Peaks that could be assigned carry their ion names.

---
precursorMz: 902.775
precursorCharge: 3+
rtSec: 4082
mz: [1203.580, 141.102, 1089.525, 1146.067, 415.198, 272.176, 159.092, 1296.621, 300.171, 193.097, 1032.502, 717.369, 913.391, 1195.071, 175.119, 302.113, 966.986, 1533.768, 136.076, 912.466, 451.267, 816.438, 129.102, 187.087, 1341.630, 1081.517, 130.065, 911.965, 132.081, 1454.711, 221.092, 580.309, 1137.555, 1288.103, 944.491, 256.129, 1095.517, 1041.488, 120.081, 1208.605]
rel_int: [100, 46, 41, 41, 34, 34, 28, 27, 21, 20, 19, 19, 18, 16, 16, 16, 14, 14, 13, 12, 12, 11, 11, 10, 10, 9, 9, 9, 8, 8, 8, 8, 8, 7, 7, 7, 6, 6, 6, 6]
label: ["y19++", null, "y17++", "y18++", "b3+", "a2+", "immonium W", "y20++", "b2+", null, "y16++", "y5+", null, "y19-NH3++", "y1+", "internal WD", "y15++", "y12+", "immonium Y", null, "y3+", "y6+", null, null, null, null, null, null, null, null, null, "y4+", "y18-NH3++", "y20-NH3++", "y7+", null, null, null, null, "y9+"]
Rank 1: IWDLNMENRPVETYQVHEYLR at M+1 (confidence 90%)
Formula: C121H181N33O36S
Calculated monoisotopic mass: 2704.3068 Da
Matched intensity: 72%
Bonds covered: 14 of 20
Species: Homo sapiens
Measured neutral mass: 2705.303 Da (M+1 peak)
Residues the ladder does not order: E7-R9, P10-E12, T13-Y14, Y19-L20

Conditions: This one is from Homo sapiens. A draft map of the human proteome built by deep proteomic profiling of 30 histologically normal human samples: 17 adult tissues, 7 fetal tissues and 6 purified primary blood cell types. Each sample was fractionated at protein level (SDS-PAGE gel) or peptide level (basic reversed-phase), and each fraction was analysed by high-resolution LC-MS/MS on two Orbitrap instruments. Recorded for this sample: clinical group: histologically normal; time: adult; material: prostate; extract: SDS-PAGE gel protein fractionation; method: gel fractionation, LTQ Orbitrap Elite; fraction: 14. The proteins underwent trypsin digestion. MS/MS fragmentation: HCD.